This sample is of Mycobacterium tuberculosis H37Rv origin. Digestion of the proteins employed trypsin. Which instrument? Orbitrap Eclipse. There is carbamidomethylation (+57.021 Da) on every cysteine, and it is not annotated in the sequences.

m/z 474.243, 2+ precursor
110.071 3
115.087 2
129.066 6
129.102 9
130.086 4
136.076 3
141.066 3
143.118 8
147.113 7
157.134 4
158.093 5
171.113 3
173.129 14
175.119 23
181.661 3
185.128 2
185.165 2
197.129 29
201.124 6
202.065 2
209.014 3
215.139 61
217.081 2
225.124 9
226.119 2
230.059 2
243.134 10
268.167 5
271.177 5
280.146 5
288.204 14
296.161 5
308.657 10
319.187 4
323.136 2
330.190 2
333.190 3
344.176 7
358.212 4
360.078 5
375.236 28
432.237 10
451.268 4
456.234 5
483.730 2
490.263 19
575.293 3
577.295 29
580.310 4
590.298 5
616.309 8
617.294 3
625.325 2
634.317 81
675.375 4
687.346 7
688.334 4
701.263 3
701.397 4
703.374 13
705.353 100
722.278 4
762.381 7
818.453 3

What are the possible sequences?
ELAGSDSLR
Confidence: 0.99

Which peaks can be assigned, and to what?
705.353 y7, 634.317 y6, 215.139 a2, 577.295 y5, 375.236 y3, 175.119 y1, 490.263 y4, 173.129 internal-SL-CO, 288.204 y2, 243.134 b2, 308.657 y6-H2O^2, 225.124 b2-H2O, 616.309 y6-H2O, 344.176 y7-H2O^2, 687.346 y7-H2O, 129.066 internal-AG, 201.124 internal-SL, 296.161 b3-H2O, 280.146 y5-H2O^2, 158.093 y1-NH3, 271.177 y2-NH3, 688.334 y7-NH3, 157.134 internal-LA-CO, 358.212 y3-NH3, 617.294 y6-NH3, 185.128 internal-LA

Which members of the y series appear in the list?
y1, y2, y3, y4, y5, y6 and y7.

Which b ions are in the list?
b2.